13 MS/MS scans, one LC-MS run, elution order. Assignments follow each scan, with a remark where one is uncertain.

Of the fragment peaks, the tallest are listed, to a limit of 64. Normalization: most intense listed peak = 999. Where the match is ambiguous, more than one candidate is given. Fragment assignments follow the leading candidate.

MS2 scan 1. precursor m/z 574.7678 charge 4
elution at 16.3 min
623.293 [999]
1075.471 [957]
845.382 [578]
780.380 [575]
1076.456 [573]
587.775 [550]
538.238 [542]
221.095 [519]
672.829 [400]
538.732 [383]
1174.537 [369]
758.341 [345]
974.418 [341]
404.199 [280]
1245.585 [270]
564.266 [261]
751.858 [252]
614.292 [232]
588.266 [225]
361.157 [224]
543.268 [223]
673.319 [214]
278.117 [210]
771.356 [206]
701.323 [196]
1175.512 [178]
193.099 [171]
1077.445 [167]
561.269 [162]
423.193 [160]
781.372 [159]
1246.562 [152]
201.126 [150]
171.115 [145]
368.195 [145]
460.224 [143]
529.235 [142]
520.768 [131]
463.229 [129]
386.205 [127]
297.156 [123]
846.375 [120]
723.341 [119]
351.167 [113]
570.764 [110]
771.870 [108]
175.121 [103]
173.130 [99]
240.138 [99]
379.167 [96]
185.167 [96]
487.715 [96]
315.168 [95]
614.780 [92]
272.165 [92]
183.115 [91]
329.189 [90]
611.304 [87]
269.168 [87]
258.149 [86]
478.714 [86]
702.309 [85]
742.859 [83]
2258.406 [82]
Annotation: y3+ 404.199 | y8+ 1076.456 | y8++ 538.732 | y9+ 1175.512 | y9++ 588.266 | b2+ 258.149 | b10++ 561.269 | b18++ 1075.471 | b2-H2O+ 240.138
Potential peptides: {"KEEVGTPHQDVPC(cam)DYHPC(cam)K": 0.90}
Molecular formula: C97H146N28O33S2
Mass error: +16.2 ppm
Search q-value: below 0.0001
Source protein: Leucine-rich repeat neuronal protein 4 (LRRN4, Q8WUT4)
Taxon: Homo sapiens

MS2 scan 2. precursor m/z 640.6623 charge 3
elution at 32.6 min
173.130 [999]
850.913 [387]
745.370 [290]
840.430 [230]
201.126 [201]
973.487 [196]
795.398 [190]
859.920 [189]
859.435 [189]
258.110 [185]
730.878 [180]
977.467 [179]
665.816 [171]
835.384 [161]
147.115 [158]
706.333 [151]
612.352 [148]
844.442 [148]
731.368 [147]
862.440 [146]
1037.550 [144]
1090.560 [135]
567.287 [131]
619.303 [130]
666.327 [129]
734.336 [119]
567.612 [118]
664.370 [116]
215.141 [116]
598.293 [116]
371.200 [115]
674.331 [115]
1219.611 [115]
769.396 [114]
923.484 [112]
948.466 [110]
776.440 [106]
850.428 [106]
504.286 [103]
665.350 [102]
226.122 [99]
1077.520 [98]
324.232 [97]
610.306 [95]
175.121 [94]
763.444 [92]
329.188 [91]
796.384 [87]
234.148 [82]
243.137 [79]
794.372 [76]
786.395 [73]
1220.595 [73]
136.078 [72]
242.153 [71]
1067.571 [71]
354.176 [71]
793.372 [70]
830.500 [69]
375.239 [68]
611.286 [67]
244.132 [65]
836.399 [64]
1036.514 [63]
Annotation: y1+ 147.115 | y8+ 977.467 | y9+ 1090.560 | y10+ 1219.611 | y10++ 610.306 | y11-H2O++ 665.816 | y11-NH3++ 666.327 | a2+ 201.126
Potential peptides: {"DLPFVEEIKEGEC(cam)QVK": 0.90}
Molecular formula: C84H134N20O29S
Mass error: +15.8 ppm
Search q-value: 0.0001
Source protein: Shugoshin 2 (SGO2, Q562F6)
Taxon: Homo sapiens

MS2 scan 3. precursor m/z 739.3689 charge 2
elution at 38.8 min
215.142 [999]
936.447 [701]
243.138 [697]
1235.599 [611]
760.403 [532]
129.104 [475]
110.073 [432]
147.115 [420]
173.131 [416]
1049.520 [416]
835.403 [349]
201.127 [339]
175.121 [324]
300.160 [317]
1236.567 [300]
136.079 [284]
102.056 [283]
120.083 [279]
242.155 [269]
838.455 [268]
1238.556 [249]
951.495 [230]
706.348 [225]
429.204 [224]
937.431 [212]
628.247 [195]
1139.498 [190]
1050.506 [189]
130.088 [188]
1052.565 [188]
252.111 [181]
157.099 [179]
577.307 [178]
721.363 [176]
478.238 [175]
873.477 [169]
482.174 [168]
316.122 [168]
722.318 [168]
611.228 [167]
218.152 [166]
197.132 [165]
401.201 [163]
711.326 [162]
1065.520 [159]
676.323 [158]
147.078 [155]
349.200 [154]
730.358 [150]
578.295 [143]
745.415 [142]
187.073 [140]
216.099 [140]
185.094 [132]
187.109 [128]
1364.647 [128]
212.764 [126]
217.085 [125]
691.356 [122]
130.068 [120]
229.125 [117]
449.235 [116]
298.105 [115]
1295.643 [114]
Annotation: y1+ 147.115 | y2+ 218.152 | y3+ 349.200 | y4+ 478.238 | y5+ 577.307 | y6+ 706.348 | y7+ 835.403 | y8+ 936.447 | y9+ 1049.520 | y11+ 1235.599 | y12+ 1364.647 | b2+ 243.138 | b3+ 300.160 | b4+ 429.204 | y1-H2O+ 129.104 | y1-NH3+ 130.088 | y2-NH3+ 201.127 | a2+ 215.142 | precursor-H2O++ 730.358 | imm(E) 102.056
Potential peptides: {"LEGELTEEVEMAK": 0.99}
Molecular formula: C62H104N14O25S
Mass error: +14.5 ppm
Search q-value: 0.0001
Source protein: Structural maintenance of chromosomes protein 1A (SMC1A, Q14683)
Taxon: Homo sapiens

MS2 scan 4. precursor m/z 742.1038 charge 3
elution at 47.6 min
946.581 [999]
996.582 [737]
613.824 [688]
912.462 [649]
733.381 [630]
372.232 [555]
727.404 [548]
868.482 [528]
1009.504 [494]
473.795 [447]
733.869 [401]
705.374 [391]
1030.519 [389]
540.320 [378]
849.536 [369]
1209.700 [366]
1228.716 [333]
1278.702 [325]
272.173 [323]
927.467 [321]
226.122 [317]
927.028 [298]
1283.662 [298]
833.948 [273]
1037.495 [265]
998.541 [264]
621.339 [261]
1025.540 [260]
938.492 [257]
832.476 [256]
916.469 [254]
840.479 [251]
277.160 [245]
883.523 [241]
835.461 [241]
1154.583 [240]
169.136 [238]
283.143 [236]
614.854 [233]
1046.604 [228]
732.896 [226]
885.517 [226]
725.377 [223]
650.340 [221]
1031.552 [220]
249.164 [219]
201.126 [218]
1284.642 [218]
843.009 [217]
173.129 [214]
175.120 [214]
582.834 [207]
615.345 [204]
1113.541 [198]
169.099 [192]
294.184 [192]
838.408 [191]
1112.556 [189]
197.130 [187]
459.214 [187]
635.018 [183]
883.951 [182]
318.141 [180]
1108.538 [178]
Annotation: y3+ 372.232 | y5+ 540.320 | y8+ 849.536 | y9+ 946.581 | y9++ 473.795 | y12+ 1228.716 | y12++ 614.854 | b8+ 868.482 | b9+ 996.582 | b11++ 582.834 | b12+ 1278.702 | b18++ 927.028 | a8+ 840.479 | internal PAN 283.143 | internal PPV 294.184
Potential peptides: {"MRPEIAGLKPANPPVLPAPQK": 0.90}
Molecular formula: C101H170N28O26S
Mass error: +15.0 ppm
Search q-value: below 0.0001
Source protein: Endoplasmic reticulum mannosyl-oligosaccharide 1,2-alpha-mannosidase (MAN1B1, Q9UKM7)
Taxon: Homo sapiens

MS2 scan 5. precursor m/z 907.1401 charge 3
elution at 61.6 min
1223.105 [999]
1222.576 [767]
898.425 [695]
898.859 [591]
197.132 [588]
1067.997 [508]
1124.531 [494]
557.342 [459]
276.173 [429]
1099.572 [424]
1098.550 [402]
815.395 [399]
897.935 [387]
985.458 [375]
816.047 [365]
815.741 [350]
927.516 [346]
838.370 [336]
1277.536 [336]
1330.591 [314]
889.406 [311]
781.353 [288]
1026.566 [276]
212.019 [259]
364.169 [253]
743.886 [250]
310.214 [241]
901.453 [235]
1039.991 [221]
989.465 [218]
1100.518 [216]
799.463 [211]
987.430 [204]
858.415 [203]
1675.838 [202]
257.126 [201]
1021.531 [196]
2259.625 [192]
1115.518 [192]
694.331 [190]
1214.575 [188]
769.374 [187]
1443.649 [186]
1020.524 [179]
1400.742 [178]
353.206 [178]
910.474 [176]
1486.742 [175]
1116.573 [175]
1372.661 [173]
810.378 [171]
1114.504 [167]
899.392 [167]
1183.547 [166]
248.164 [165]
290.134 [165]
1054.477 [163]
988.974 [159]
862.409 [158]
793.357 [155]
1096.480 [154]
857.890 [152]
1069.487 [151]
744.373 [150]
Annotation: y7+ 799.463 | y8+ 927.516 | y12+ 1400.742 | y14+ 1675.838 | y16++ 988.974 | y18++ 1067.997 | y19++ 1124.531 | y21+++ 815.395 | b2+ 276.173 | y19-H2O++ 1115.518 | b14-H2O++ 838.370 | precursor-NH3+++ 901.453
Potential peptides: {"FKPVIGTWDC(cam)DTC(cam)LVQNKPEAIK": 0.90}
Molecular formula: C121H191N31O36S2
Mass error: +17.5 ppm
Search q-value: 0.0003
Source protein: Nuclear pore complex protein Nup153 (NUP153, P49790)
Taxon: Homo sapiens

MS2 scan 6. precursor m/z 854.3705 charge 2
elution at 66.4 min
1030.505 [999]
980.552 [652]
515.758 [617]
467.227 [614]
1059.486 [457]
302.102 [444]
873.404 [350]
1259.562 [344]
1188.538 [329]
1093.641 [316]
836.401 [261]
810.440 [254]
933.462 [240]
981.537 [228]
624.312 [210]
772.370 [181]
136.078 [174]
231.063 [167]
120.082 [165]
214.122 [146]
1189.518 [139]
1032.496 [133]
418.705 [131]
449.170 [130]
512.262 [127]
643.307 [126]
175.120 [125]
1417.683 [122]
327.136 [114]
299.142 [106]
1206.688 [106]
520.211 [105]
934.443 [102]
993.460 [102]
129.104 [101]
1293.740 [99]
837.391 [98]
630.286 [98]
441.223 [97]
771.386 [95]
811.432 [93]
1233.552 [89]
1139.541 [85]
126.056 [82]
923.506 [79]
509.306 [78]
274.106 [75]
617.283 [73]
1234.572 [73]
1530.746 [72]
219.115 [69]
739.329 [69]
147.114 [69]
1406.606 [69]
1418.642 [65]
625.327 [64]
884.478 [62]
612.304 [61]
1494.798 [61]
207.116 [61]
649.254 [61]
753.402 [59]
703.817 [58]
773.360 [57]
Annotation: y1+ 175.120 | y3+ 441.223 | y4+ 512.262 | y5+ 643.307 | y7+ 873.404 | y8+ 1059.486 | y9+ 1188.538 | y10+ 1259.562 | y10++ 630.286 | y11+ 1406.606 | y11++ 703.817 | y12++ 739.329 | b2+ 231.063 | b3+ 302.102 | b4+ 449.170 | b5+ 520.211 | b6+ 649.254 | a3+ 274.106 | imm(F) 120.082
Potential peptides: {"DDAFAEWTEMAHER": 0.99}
Molecular formula: C73H102N20O26S
Mass error: +15.8 ppm
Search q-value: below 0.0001
Source protein: Protein wntless homolog (WLS, Q5T9L3)
Taxon: Homo sapiens

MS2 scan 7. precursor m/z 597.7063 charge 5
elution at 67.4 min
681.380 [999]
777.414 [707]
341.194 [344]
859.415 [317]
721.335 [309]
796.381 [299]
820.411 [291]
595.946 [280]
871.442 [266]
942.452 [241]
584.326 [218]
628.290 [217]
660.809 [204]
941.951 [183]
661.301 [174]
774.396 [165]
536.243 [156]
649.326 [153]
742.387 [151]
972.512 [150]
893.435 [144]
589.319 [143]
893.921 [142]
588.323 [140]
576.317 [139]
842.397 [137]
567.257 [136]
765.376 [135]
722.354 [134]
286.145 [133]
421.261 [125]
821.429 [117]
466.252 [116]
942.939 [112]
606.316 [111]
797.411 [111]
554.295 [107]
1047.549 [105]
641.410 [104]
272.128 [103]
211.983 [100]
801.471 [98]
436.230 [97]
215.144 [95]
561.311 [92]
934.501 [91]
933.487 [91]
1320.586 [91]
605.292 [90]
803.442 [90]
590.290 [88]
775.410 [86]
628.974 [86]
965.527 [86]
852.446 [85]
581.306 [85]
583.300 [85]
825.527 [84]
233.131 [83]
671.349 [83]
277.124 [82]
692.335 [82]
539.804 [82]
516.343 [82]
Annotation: y3+ 421.261 | y4+ 584.326 | y5+ 681.380 | y5++ 341.194 | y20+++ 774.396 | b11+ 1320.586 | b11++ 660.809 | b15++ 893.435 | b15+++ 595.946 | b16++ 941.951 | b16+++ 628.290 | y11-NH3++ 649.326 | y13-H2O++ 775.410 | internal TPS 286.145 | b16++ M+1 942.452
Potential peptides: {"HEHYPTPSGWQPPRDPPPNLPYFVR": 0.90}
Molecular formula: C140H194N38O36
Mass error: +14.5 ppm
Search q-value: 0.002
Source protein: Large ribosomal subunit protein mL49 (MRPL49, Q13405)
Taxon: Homo sapiens

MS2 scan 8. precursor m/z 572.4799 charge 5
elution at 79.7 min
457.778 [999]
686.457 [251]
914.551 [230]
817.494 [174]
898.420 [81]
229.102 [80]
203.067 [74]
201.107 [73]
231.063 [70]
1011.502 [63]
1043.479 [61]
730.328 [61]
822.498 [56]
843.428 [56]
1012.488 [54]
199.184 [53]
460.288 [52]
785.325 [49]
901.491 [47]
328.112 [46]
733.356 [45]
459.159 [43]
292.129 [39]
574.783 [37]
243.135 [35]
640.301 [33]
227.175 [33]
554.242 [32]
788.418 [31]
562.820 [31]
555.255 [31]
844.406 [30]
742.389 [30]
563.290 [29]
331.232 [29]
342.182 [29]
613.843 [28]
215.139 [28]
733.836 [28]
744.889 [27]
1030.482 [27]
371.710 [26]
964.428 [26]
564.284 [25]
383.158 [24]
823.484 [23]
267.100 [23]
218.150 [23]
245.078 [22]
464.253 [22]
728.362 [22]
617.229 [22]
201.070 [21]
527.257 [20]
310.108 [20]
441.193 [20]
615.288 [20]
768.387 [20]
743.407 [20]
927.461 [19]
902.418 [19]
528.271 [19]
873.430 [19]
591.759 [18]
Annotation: y8+ 964.428 | y10++ 574.783 | y11++ 640.301 | y12++ 733.356 | b2+ 292.129
Potential peptides: {"YQKPEEYDQLVWMAIGHQGDHWK": 0.60}

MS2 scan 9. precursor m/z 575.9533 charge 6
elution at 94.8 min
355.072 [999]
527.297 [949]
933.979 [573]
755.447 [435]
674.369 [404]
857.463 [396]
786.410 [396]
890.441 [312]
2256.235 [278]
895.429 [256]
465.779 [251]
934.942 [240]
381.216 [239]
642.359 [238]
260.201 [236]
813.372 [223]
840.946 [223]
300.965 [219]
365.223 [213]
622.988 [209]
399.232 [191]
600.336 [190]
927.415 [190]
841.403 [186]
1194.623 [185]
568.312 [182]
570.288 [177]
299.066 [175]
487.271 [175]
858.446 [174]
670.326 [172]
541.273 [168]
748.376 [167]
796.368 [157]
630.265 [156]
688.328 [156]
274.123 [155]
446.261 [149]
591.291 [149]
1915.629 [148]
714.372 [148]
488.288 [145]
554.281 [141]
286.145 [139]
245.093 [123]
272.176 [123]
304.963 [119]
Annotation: y2+ 272.176 | y4+ 487.271 | y5+ 600.336 | y6+ 786.410 | y7+ 857.463 | y10+ 1194.623 | y15++ 890.441 | y16++ 933.979 | y16+++ 622.988
Potential peptides: {"ANEFHDVNC(cam)EVVAVSVDSHFSHLAWINTPR": 0.90}
Molecular formula: C152H224N44O47S
Mass error: +15.9 ppm
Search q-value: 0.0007
Source protein: Thioredoxin-dependent peroxide reductase, mitochondrial (PRDX3, P30048)
Taxon: Homo sapiens

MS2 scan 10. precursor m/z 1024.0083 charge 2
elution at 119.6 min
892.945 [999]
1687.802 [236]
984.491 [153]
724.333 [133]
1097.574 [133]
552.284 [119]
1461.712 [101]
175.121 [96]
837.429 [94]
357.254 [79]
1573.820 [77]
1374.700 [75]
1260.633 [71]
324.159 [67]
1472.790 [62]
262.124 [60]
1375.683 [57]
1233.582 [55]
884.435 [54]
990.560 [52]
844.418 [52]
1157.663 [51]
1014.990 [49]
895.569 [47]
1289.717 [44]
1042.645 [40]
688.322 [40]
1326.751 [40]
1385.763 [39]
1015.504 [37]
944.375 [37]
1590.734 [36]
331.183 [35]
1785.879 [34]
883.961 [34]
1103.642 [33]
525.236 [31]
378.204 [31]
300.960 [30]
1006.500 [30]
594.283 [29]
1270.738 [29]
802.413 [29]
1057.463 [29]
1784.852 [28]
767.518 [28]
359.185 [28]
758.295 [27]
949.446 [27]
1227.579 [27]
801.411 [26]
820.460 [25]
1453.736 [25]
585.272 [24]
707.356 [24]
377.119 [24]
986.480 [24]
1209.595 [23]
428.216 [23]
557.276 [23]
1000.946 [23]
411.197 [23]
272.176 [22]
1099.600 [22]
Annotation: y4+ 378.204 | y6+ 594.283 | y7+ 707.356 | y8+ 820.460 | y10+ 990.560 | y11+ 1103.642 | y12+ 1289.717 | b7+ 758.295 | b8+ 944.375 | b9+ 1057.463 | b11+ 1227.579 | b13+ 1453.736 | precursor-H2O++ 1014.990 | precursor-NH3++ 1015.504
Potential peptides: {"SSEEMGHWLGLLLSESGSK": 0.90}
Molecular formula: C88H139N23O31S
Mass error: +14.3 ppm
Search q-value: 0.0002
Source protein: Actin filament-associated protein 1-like 2 (AFAP1L2, Q8N4X5)
Taxon: Homo sapiens

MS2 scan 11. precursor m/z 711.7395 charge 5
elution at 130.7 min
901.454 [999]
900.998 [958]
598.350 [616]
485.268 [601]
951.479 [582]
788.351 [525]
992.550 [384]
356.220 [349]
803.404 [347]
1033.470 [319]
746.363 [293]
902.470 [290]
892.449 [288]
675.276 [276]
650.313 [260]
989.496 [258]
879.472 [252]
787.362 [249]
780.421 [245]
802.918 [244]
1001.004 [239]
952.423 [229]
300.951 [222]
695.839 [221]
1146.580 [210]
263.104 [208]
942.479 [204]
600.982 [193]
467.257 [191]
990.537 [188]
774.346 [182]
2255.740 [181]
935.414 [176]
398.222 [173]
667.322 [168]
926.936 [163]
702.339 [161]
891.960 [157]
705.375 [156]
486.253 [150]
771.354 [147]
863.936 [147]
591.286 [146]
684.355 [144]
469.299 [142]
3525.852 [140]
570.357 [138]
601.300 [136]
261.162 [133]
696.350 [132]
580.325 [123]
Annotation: y2+ 261.162 | y3+ 398.222 | y5+ 650.313 | y6+ 787.362 | y11++ 695.839 | y12++ 746.363 | y13++ 802.918 | y15+++ 600.982 | y16++ 951.479 | b5+ 675.276 | b6+ 788.351 | b7+ 935.414 | y15-H2O++ 891.960 | y15-NH3++ 892.449 | y16-H2O++ 942.479
Potential peptides: {"AEWC(cam)QIFDGTDAC(cam)VTPVLTFEEVVHHDHNK": 0.90}
Molecular formula: C156H228N42O50S2
Mass error: +16.3 ppm
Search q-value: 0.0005
Source protein: Alpha-methylacyl-CoA racemase (AMACR, Q9UHK6)
Taxon: Homo sapiens

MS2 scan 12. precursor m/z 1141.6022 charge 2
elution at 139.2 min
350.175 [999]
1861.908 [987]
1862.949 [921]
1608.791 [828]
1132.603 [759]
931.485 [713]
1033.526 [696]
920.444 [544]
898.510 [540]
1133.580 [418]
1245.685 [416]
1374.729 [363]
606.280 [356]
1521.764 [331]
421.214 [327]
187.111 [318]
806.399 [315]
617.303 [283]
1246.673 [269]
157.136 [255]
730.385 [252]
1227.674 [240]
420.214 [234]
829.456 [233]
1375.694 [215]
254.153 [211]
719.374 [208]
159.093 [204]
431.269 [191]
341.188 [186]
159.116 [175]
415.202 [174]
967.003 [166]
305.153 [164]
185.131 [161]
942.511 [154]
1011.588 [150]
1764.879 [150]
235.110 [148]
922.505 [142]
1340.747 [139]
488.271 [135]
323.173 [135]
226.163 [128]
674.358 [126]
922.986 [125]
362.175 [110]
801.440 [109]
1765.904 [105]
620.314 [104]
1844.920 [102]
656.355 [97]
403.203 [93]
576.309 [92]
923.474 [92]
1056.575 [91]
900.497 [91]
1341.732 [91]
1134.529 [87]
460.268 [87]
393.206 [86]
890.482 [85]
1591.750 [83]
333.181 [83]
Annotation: y4+ 431.269 | y7+ 801.440 | y8+ 898.510 | y9+ 1011.588 | y11+ 1227.674 | y12+ 1340.747 | b3+ 415.202 | y6-NH3+ 656.355 | b14-H2O+ 1591.750 | precursor-H2O++ 1132.603 | imm(W) 159.093
Potential peptides: {"DLWLDGNQLSELPQEIGNLK": 0.90}
Molecular formula: C101H160N26O34
Mass error: +13.5 ppm
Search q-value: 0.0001
Source protein: Leucine-rich repeat-containing protein 1 (LRRC1, Q9BTT6)
Taxon: Homo sapiens

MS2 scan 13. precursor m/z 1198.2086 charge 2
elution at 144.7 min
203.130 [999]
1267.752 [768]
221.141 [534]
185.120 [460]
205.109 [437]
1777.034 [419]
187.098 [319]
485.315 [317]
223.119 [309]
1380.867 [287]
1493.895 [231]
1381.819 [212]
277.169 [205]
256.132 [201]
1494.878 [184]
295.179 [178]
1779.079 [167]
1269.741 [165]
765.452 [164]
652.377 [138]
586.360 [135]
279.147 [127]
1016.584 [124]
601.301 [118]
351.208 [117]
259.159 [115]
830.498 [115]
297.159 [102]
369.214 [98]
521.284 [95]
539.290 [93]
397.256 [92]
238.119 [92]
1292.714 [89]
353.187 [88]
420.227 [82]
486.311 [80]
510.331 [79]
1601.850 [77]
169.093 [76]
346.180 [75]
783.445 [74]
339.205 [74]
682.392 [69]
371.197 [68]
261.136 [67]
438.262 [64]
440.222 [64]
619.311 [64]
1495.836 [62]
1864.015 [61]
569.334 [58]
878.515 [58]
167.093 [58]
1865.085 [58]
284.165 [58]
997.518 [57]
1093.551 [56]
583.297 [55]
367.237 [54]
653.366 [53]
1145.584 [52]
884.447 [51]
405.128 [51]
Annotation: y4+ 485.315 | y5+ 586.360 | y11+ 1267.752 | y13+ 1493.895 | y16+ 1777.034 | y19++ 1016.584 | b6+ 619.311 | y5-NH3+ 569.334 | y12-NH3++ 682.392 | b3-H2O+ 346.180 | b6-H2O+ 601.301 | b9-H2O+ 884.447 | b10-H2O+ 997.518 | internal PAS-H2O 238.119 | internal PAS 256.132 | internal PIQ 339.205 | internal SLPA 369.214 | internal SPSV 371.197 | internal PSVIL 510.331
Potential peptides: {"YSLPASPSVILPIQVMLTPLQK": 0.90}
Molecular formula: C112H187N25O30S
Mass error: +17.9 ppm
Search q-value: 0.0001
Source protein: RAD50-interacting protein 1 (RINT1, Q6NUQ1)
Taxon: Homo sapiens

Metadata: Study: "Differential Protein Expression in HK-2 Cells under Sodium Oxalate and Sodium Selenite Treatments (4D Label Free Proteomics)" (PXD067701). Sample origin: Homo sapiens. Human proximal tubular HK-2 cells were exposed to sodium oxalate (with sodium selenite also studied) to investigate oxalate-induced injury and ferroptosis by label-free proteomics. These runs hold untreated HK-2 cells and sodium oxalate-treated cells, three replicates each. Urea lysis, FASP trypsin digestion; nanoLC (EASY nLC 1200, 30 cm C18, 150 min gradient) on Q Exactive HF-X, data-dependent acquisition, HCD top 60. Conditions of this sample: strain: HK-2; material: cells. Proteins were subjected to digestion with trypsin. MS2 fragmentation method: HCD.